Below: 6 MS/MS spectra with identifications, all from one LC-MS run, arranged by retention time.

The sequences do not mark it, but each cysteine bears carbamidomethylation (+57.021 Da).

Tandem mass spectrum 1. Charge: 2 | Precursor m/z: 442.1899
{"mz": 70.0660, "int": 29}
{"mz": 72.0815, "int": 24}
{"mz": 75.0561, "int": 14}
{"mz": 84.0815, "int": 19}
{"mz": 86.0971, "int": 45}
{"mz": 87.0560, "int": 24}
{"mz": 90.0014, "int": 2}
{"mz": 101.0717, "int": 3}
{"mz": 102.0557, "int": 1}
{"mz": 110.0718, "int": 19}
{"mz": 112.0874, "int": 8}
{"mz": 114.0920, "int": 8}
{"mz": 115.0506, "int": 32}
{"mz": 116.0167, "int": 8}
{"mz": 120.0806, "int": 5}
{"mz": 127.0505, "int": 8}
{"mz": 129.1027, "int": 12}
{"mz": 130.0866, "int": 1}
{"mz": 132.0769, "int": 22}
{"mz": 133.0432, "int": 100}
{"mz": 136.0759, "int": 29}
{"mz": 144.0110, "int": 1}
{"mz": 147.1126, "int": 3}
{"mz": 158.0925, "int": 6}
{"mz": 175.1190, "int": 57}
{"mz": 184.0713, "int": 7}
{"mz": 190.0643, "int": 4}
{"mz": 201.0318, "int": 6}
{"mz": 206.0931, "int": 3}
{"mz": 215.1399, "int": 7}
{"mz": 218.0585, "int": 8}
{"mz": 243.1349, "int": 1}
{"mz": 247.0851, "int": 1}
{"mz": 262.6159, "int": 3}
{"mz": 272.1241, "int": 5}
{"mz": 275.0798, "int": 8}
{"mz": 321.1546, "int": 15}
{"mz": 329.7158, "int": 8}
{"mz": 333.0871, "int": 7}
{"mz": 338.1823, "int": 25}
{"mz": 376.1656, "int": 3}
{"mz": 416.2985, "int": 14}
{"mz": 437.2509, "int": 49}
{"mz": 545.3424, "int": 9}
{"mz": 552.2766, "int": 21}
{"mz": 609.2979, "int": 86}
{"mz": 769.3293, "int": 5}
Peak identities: Imm-C(cam) 133.0432, y5 609.2979, y1 175.1190, y3 437.2509, b2 115.0506, Imm-Y 136.0759, y2 338.1823, Imm-V 72.0815, a2 87.0560, y4 552.2766, y2-NH3 321.1546, int. GC 218.0585, b3 275.0798, Imm-R-NH3 112.0874, int. CGD 333.0871, y1-NH3 158.0925, int. GDV 272.1241, y6 769.3293, int. GC-CO 190.0643, y6-H2O 2+ 376.1656, a3 247.0851
Ranking:
#1 GGCGDVYR	0.99

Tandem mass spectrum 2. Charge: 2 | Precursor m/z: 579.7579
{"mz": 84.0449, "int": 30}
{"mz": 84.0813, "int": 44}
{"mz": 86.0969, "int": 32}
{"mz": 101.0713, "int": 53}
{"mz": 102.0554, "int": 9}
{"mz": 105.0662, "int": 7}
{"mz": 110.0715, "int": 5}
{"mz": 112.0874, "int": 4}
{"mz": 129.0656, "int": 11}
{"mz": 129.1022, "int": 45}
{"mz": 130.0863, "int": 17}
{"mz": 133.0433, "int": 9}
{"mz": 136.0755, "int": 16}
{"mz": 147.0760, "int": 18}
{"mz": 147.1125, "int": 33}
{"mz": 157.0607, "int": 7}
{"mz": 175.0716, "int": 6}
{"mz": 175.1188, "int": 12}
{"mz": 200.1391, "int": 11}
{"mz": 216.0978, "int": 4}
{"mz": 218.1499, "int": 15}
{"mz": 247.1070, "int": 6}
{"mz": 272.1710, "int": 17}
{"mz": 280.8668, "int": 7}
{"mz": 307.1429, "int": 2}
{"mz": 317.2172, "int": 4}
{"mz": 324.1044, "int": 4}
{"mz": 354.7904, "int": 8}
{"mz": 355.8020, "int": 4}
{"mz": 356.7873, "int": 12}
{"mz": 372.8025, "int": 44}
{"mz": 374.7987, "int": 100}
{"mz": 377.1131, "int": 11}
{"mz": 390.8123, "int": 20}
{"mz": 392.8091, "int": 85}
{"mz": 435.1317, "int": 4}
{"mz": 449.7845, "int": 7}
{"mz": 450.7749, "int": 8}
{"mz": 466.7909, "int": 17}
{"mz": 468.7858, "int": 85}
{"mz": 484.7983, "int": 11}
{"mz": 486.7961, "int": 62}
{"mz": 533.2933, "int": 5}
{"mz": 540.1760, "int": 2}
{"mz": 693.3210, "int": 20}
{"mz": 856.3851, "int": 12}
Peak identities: Imm-Q 101.0713, y1-H2O 129.1022, Imm-K-NH3 84.0813, y1 147.1125, Imm-Q-NH3 84.0449, y6 693.3210, a2 147.0760, y1-NH3 130.0863, Imm-Y 136.0755, y2 218.1499, y7 856.3851, y2-H2O 200.1391, Imm-C(cam) 133.0433, b2-H2O 157.0607, b2 175.0716, y5 533.2933, y3 317.2172
Ranking:
#1 SSQYCTDVAK	0.99

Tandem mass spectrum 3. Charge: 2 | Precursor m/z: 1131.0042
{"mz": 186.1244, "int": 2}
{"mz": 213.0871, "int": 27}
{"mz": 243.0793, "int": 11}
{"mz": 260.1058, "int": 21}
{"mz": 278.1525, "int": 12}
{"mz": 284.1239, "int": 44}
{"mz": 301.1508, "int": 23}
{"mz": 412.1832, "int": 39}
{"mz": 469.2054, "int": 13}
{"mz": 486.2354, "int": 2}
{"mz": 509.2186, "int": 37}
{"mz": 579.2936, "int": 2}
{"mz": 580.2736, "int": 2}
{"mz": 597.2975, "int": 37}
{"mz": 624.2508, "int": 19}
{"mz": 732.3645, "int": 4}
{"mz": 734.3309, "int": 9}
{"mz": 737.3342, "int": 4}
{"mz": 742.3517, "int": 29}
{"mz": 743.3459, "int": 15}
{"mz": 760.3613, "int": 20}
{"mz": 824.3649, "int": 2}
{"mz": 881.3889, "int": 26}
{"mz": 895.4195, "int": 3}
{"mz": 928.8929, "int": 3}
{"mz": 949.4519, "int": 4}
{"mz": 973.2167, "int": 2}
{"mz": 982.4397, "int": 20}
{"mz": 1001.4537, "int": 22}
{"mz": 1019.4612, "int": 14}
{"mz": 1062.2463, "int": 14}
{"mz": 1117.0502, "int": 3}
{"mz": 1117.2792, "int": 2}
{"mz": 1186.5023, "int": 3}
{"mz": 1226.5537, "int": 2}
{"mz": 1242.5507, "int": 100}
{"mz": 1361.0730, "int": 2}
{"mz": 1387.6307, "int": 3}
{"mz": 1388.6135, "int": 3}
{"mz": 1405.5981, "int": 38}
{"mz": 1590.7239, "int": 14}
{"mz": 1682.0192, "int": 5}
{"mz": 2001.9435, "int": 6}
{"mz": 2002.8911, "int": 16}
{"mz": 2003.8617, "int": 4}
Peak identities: y11 1242.5507, int. PDA 284.1239, int. QPDA 412.1832, y12 1405.5981, y4 509.2186, int. PDAQGK 597.2975, int. PD 213.0871, y8 881.3889, y18 2+ 1001.4537, b2 260.1058, y9 982.4397, y5 624.2508, y14 1590.7239, b9 1019.4612, int. PDAQG 469.2054, y2 278.1525, b2-NH3 243.0793, y18 2001.9435, y6 737.3342, y12-NH3 1388.6135, y16 2+ 895.4195, y7 824.3649, int. GK 186.1244
Ranking:
#1 MQPDAQGKYPYTGSLDCAMK	0.99

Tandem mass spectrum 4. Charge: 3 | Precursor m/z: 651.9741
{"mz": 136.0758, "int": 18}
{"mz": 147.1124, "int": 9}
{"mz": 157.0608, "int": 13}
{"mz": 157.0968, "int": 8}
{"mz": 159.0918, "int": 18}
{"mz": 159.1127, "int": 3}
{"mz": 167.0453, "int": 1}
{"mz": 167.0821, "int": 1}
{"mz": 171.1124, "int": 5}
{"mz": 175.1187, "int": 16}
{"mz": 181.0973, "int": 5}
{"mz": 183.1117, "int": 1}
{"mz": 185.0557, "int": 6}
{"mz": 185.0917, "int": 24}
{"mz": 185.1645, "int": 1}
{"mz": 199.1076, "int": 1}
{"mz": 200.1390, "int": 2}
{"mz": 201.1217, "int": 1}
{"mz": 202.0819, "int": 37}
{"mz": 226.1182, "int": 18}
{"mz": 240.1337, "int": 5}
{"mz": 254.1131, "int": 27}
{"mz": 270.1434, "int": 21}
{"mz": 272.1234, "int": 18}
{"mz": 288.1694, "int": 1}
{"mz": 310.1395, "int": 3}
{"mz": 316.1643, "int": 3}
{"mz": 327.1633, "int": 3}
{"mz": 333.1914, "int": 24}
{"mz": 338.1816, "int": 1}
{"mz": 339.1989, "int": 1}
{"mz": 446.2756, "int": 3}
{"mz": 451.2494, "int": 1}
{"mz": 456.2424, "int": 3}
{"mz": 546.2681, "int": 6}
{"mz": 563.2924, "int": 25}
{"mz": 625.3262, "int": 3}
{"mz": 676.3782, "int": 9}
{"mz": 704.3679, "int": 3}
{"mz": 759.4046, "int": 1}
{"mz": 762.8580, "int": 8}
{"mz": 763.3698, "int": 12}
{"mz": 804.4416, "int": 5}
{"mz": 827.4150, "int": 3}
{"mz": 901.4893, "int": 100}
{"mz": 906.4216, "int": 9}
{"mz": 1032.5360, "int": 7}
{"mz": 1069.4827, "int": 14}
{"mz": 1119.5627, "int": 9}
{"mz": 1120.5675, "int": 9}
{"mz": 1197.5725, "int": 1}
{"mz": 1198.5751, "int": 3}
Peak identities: b2 202.0819, y2 333.1914, Imm-W 159.0918, Imm-Y 136.0758, y8 1069.4827, y7 906.4216, y1 147.1124, y12 2+ 762.8580, b2-NH3 185.0557, y3 446.2756, y2-NH3 316.1643, int. PTEK 456.2424, y9 1197.5725
Ranking:
#1 SNIDPTEKYSDEEIWK	0.99
Another precursor seems to contribute: SPSMPQLPQYR (2+), giving y1 175.1187, b2 185.0917, b3 272.1234, y2 338.1816, y4 563.2924, y5 676.3782, y7 901.4893, y9 1119.5627

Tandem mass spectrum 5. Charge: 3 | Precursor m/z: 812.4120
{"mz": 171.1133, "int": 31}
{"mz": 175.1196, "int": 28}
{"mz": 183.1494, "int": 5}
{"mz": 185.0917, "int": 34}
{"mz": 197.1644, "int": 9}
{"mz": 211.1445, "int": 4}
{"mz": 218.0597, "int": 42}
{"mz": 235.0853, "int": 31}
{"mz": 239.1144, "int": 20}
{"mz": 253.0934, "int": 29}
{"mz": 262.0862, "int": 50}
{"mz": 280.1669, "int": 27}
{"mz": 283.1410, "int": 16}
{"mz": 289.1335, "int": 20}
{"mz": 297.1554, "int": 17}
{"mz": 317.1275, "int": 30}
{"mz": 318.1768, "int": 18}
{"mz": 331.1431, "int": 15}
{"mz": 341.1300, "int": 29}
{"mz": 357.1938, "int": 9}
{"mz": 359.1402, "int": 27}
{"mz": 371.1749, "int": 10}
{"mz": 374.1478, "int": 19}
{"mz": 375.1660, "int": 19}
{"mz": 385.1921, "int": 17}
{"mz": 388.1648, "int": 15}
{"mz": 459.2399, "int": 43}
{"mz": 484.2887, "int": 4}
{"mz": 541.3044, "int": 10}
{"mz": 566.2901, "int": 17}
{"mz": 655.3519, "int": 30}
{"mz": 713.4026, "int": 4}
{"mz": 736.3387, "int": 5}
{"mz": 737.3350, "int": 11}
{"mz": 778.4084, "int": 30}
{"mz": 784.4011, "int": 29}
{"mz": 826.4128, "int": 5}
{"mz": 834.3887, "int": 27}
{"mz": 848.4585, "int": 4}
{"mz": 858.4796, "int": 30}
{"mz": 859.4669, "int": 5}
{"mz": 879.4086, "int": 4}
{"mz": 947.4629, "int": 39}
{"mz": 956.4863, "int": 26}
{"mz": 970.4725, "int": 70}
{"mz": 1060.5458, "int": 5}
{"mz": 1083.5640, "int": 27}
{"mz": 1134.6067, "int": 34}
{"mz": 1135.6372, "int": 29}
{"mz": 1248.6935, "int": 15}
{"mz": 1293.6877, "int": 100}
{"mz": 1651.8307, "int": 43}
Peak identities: y11 1293.6877, y8 970.4725, b15 1651.8307, b2 171.1133, int. CGV 317.1275, y6 655.3519, b8 784.4011, int. PTC-H2O 341.1300, int. PTC 359.1402, y9 1083.5640, b3 331.1431, b4 388.1648, int. CPL 371.1749, y5 541.3044, y14 2+ 826.4128, y4 484.2887
Ranking:
#1 GLCGVPSLPTCPLLWENGHLSK	0.99

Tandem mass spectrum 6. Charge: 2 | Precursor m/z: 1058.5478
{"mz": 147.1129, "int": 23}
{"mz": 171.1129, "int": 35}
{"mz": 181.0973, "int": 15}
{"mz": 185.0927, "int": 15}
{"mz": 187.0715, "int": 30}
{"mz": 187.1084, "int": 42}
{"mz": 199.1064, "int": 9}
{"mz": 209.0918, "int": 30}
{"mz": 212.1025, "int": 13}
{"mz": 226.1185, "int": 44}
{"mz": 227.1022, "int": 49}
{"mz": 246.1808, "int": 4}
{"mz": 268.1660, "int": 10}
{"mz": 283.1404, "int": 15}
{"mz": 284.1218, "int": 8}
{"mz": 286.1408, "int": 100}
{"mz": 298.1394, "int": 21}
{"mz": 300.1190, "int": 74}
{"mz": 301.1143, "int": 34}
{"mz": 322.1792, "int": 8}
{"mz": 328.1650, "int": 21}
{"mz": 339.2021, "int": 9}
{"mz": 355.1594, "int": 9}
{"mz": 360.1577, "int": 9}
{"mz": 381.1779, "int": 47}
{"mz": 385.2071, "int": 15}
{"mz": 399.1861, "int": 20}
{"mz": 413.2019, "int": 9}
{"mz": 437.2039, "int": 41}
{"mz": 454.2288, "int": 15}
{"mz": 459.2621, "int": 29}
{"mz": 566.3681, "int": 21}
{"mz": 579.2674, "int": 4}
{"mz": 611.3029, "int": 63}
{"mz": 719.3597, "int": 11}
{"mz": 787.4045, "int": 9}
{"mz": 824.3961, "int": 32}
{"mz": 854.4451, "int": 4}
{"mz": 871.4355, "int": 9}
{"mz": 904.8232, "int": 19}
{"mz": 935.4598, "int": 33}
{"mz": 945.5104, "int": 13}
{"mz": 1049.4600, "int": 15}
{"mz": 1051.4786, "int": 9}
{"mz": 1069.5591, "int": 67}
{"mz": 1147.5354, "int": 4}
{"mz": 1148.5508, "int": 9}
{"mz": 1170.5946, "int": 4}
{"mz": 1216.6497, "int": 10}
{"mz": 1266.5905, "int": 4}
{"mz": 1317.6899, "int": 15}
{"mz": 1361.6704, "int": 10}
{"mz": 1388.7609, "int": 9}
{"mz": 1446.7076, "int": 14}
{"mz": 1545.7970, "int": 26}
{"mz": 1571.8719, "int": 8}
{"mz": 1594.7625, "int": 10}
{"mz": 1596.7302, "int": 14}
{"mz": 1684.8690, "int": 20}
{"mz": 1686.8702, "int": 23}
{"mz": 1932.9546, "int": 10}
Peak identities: b3 286.1408, y9 1069.5591, y5 611.3029, b2 171.1129, int. PTFL 459.2621, y13 1545.7970, y1 147.1129, b5-H2O 454.2288, b4 385.2071, y11 1317.6899, y12 1446.7076, y2 246.1808, y7-NH3 854.4451
Ranking:
#1 GLDVSVVETFPTFLYSDVK	0.99

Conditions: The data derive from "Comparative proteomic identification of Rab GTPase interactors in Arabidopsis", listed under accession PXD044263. Species: Arabidopsis thaliana. Sample conditions: strain: Col-0; material: roots; treatment: naphthyl acetic acid; dose: 5 µM; time: 3 days after treatment (17 days growth); medium: 0.3x Murashige and Skoog, 1% sucrose, liquid; extract: anti-GFP co-immunoprecipitation of crosslinked microsomes. Digest: trypsin. For these measurements the instrument was Q Exactive.